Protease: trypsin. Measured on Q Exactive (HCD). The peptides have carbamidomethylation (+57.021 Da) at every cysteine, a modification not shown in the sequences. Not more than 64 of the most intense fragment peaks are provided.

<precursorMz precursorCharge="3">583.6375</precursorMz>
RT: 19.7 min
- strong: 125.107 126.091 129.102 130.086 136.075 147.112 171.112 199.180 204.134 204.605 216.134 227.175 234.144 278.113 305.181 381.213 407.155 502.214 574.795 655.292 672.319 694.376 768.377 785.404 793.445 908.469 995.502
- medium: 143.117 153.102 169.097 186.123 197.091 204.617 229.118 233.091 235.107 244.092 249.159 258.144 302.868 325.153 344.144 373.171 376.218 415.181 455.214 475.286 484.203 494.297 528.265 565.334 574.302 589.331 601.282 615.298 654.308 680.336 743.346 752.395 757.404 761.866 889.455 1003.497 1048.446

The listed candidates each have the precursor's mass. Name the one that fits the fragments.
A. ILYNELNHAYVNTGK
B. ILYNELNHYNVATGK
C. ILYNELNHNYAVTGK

B
A count of matched b and y ions gives 9 for A, 12 for B and 10 for C.

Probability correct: 99%
Ions assigned:
129.102,y1-H2O
130.086,y1-NH3
136.075,imm(Y)
147.112,y1
186.123,y2-H2O
199.180,a2
204.134,y2
227.175,b2
305.181,y3
376.218,y4
407.155,int. YNE
475.286,y5
589.331,y6
680.336,y12^2+
752.395,y7
761.866,y13^2+
889.455,y8
1003.497,y9